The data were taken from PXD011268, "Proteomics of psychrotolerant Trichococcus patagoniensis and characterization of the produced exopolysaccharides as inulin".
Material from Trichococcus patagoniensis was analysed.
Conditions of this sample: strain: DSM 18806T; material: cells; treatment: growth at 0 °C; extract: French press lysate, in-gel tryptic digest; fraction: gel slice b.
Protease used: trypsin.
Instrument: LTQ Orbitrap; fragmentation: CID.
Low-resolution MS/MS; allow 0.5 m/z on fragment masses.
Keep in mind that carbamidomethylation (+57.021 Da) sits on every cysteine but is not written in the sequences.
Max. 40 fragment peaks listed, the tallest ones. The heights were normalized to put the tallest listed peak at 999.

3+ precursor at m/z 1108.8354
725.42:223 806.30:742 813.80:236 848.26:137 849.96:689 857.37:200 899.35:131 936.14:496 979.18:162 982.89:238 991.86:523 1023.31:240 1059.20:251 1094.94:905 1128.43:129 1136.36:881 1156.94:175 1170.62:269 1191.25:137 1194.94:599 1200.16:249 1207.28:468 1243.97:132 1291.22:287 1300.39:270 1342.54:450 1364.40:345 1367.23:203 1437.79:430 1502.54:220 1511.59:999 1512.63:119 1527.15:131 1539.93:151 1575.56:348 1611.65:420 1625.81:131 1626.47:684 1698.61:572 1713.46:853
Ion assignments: 1511.59 -> b28++; 1094.94 -> y21++; 1136.36 -> b10; 1713.46 -> b15; 806.30 -> y16++; 849.96 -> y17++; 1626.47 -> b14; 1194.94 -> y23++; 1698.61 -> y17; 991.86 -> b18++; 936.14 -> b8; 1207.28 -> b11; 1342.54 -> y13; 1437.79 -> b27++; 1611.65 -> y16; 1575.56 -> b30++; 1364.40 -> b26++; 1300.39 -> b25++; 1170.62 -> y11; 1059.20 -> y20++; 1200.16 -> b23++; 1023.31 -> b9; 982.89 -> b18-H2O++; 813.80 -> b14++; 725.42 -> y6; 1502.54 -> b28-H2O++; 1367.23 -> b12; 857.37 -> b15++; 1156.94 -> b22++; 979.18 -> y19++; 1539.93 -> b29++; 1191.25 -> b23-H2O++; 848.26 -> b15-H2O++; 1243.97 -> b24++; 899.35 -> y18++; 1128.43 -> b21++
Rank 1: HYYGSNDVSIACCVSPTAGDTGSSIQFFGAR, probability 0.99
Modifications: only the fixed ones
Formula: C142H210N40O49S2
Monoisotopic mass: 3323.4612 Da
Precursor mass error: +7.0 ppm
Bond coverage: 20 of 30
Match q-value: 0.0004
Source protein: Formate acetyltransferase (C8U37_10680, A0A2T5IM95)
Location: 397-427
Protein's organism: Trichococcus patagoniensis
Order not shown by the fragments: H1-V8, P16-A18, G19-D20